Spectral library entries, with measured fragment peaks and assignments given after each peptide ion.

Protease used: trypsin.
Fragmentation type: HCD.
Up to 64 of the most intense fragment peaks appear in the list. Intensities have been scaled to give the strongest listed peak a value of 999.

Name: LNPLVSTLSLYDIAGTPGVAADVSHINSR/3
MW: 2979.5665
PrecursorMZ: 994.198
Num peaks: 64
147.112 351
155.081 295
173.128 158
175.119 151 y1
183.113 232
183.149 636
197.128 252
201.123 464
202.082 174
209.055 213
211.144 789
212.102 182
214.154 149
224.103 169
225.098 189
225.123 142
226.082 594
226.117 164
228.134 675 b2
229.117 293
242.149 261 internal-IAG
243.108 999
244.092 213
254.149 182 internal-PGV
260.135 176
260.196 481
267.108 144
283.139 161
284.160 156
296.196 171
301.151 158
302.134 187 internal-DVS
310.211 312 internal-PLV
325.187 437 b3
336.125 194
337.113 371
344.144 242
353.185 260
354.140 399
357.176 218 internal-DIAG
371.164 784
375.223 279
376.188 320
416.176 252
457.228 156
472.201 169
484.248 169
489.275 211 y4
561.323 236
568.259 145
626.338 148 y5
675.367 383
713.367 246 y6
774.436 215
812.435 518 y7
921.504 291
927.462 180 y8
998.499 215 y9
1034.594 155
1069.537 334 y10
1149.616 159
1322.680 848 y13
1480.747 251 y15
1551.783 253 y16
Match probability: 99%

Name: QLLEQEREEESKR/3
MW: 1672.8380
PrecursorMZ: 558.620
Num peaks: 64
83.061 184
84.045 572 E-H2O immonium
84.081 643 K-NH3 immonium
86.061 77
86.097 999 L/I immonium
87.056 43
88.040 41
100.076 53
101.071 201 a1
102.055 397 E immonium
110.072 604
112.087 93 R-NH3 immonium
113.071 42
115.087 105
116.071 83
120.081 83
127.087 127
129.066 159
129.102 637
130.087 122
136.076 144
141.066 61
141.103 43
145.097 53
147.113 121
155.081 49
158.093 57 y1-NH3
159.113 38
169.134 40
173.092 39
175.119 491 y1
183.113 39
195.090 53
196.145 390
197.129 237
199.108 45
201.123 61
214.155 127 a2
215.139 60
216.135 43
224.139 136 b2-H2O
226.120 67
240.098 56
240.135 54
241.082 47
243.134 38
244.165 67
336.130 43
372.225 52
390.247 62 y3
467.240 69 y7^2+
519.288 45 y4
531.759 49 y8^2+
552.620 50 p-H2O^3+
587.284 60 y9-NH3^2+
595.789 85 y9^2+
648.328 44 y5
651.309 74 y10-H2O^2+
660.313 115 y10^2+
708.348 53 y11-NH3^2+
716.855 218 y11^2+
759.359 39 y6-H2O
773.391 38 y12^2+
777.377 63 y6
Match probability: 99%

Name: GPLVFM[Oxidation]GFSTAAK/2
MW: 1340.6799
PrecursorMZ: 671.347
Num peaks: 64
101.071 80
102.055 163
110.071 369
112.087 40
120.081 342 F immonium
126.055 41
127.087 496 a2
129.066 46
129.102 238 y1-H2O
130.065 279
130.086 117 y1-NH3
132.081 227
136.076 130
147.113 151 y1
155.081 840 b2
157.061 58
159.091 999
166.061 94
170.060 80
171.076 47
171.149 119
173.128 115
175.119 131
183.149 99
184.072 36
185.164 54
186.126 52
187.086 80
189.087 41
200.138 37 y2-H2O
201.123 154 y2-NH3
202.082 45
205.064 34
208.071 77
209.103 55
211.144 70
214.085 61
215.139 34
217.081 37
218.150 80 y2
229.154 78
239.113 199
240.136 40
240.170 152 a3
241.134 64
242.150 48
250.154 38 b3-H2O
258.162 74
262.151 58
268.165 306 b3
288.132 41
289.187 64 y3
295.111 36
339.238 71
352.132 50 internal-FM[Oxidation]G
390.235 52 y4
477.267 57 y5
681.354 54 y7
764.388 52 y8-CH4SO
860.880 35
911.460 110 y9-CH4SO
912.452 56
975.457 35 y9
1010.536 35 y10-CH4SO
Match probability: 99%

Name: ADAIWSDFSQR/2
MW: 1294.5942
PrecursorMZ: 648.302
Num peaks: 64
96.955 59
101.071 199 Q immonium
102.055 121
103.054 41
105.066 51
110.071 315
112.087 74 R-NH3 immonium
115.087 64
116.071 52
120.081 755 F immonium
126.055 59
127.087 45
129.066 54
129.102 249
130.065 136
130.086 69
132.081 77
136.075 148
141.066 136
141.102 101
143.117 65
147.112 115
157.133 284 internal-AI-CO
158.092 98 y1-NH3
159.076 163 a2
159.092 448 W immonium
171.076 55
171.112 87
175.119 462 y1
185.128 56 internal-AI
187.071 764 b2
187.086 47
199.071 65
200.103 69
212.103 85
216.097 115 internal-SQ
226.119 49
230.113 160 a3
235.107 53 internal-FS
240.097 48 b3-H2O
242.149 47
245.128 80
249.123 73
253.093 63
257.160 47
258.108 999 b3
258.144 99
275.170 48
286.150 119 y2-NH3
303.176 46 y2
325.186 130
343.197 100
346.207 76
366.176 47
373.187 60 y3-NH3
389.146 55 internal-WSD
390.209 90 y3
516.314 105
537.278 518 y4
652.303 118 y5
739.336 466 y6
907.401 96 y7-H2O
925.415 770 y7
1038.503 68 y8
Match probability: 99%